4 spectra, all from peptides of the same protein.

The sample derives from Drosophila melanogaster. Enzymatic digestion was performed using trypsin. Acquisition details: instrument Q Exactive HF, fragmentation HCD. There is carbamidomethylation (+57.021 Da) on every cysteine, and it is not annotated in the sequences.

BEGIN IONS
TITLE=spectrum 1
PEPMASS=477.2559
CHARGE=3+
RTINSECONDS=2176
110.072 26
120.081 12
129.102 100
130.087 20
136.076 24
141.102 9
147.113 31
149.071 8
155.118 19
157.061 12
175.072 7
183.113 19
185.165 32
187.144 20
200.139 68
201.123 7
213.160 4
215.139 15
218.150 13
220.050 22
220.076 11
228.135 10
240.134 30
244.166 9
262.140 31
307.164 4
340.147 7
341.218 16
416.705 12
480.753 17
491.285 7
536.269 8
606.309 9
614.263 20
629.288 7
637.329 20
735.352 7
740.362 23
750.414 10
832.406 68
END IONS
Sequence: NLIEKPEDSSVAK
Est. probability: 99%
Peaks accounted for:
| m/z | ion |
|---|---|
| 129.10 | y1-18 |
| 130.09 | y1-17 |
| 147.11 | y1 |
| 200.14 | a2 |
| 201.12 | y2-17 |
| 218.15 | y2 |
| 228.14 | b2 |
| 341.22 | b3 |
| 416.71 | y8(2+) |
| 480.75 | y9(2+) |
| 491.29 | y5 |
| 536.27 | y10-18(2+) |
| 606.31 | y6 |
| 735.35 | y7 |
| 832.41 | y8 |

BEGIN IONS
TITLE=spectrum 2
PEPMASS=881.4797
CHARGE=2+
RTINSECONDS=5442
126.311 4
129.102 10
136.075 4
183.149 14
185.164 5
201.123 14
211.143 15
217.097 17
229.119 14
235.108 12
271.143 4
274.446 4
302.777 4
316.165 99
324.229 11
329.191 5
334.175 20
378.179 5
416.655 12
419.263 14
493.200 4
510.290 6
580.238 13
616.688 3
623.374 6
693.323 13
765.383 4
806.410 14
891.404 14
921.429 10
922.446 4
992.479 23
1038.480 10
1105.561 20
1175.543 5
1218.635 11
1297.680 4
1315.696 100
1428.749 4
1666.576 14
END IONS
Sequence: FSVIPILADILSDCAK
Est. probability: 99%
Peaks accounted for:
| m/z | ion |
|---|---|
| 129.10 | y1-18 |
| 183.15 | internal IP-28 |
| 201.12 | y2-17 |
| 211.14 | internal IP |
| 217.10 | b2-18 |
| 229.12 | internal DI |
| 235.11 | b2 |
| 316.17 | b3-18 |
| 324.23 | internal IPI |
| 334.18 | b3 |
| 378.18 | y3 |
| 493.20 | y4 |
| 510.29 | internal PILAD |
| 580.24 | y5 |
| 623.37 | internal PILADI |
| 693.32 | y6 |
| 806.41 | y7 |
| 921.43 | y8 |
| 992.48 | y9 |
| 1105.56 | y10 |
| 1218.64 | y11 |
| 1297.68 | y12-18 |
| 1315.70 | y12 |
| 1428.75 | y13 |

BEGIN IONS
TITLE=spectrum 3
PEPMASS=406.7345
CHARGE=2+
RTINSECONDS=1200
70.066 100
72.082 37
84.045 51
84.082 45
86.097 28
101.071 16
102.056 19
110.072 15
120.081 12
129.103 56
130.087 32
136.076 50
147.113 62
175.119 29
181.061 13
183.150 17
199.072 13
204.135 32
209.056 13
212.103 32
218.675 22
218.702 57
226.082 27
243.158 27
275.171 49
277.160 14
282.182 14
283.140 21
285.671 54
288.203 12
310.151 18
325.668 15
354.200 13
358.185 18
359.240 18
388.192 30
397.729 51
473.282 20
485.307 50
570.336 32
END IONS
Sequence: QGAAPIAGK
Est. probability: 98%
Peaks accounted for:
| m/z | ion |
|---|---|
| 70.07 | Imm-P |
| 84.05 | Imm-Q-17 |
| 84.08 | Imm-K-17 |
| 86.10 | Imm-L/I |
| 101.07 | a1 |
| 129.10 | y1-18 |
| 130.09 | y1-17 |
| 147.11 | y1 |
| 204.14 | y2 |
| 243.16 | y5(2+) |
| 275.17 | y3 |
| 282.18 | internal API |
| 310.15 | b4-18 |
| 397.73 | precursor-18(2+) |
| 485.31 | y5 |

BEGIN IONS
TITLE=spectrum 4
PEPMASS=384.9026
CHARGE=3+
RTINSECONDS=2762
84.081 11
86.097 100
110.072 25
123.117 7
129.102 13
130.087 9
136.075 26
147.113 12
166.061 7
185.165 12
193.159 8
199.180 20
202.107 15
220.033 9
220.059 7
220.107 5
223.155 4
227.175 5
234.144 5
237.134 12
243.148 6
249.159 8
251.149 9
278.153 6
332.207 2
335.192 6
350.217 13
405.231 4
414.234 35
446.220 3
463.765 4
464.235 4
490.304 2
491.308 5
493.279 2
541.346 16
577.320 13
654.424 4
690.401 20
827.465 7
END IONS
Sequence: ILVHLLETSK
Est. probability: 90%
Peaks accounted for:
| m/z | ion |
|---|---|
| 84.08 | Imm-K-17 |
| 86.10 | Imm-L/I |
| 110.07 | Imm-H |
| 129.10 | y1-18 |
| 130.09 | y1-17 |
| 147.11 | y1 |
| 199.18 | a2 |
| 223.16 | internal HL-28 |
| 227.18 | b2 |
| 234.14 | y2 |
| 237.13 | internal VH |
| 251.15 | internal HL |
| 335.19 | y3 |
| 350.22 | internal LVH |
| 405.23 | y7-18(2+) |
| 414.23 | y7(2+) |
| 446.22 | y4-18 |
| 463.77 | y8(2+) |
| 464.24 | y4 |
| 493.28 | internal HLLE |
| 577.32 | y5 |
| 690.40 | y6 |
| 827.47 | y7 |

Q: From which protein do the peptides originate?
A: V-type proton ATPase subunit H (VhaSFD, Q9V3J1).

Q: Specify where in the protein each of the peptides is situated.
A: FSVIPILADILSDCAK (242-257), NLIEKPEDSSVAK (270-282), ILVHLLETSK (372-381), QGAAPIAGK (459-467).

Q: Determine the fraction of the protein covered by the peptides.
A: Sequence coverage is 10% (48 of 468 residues).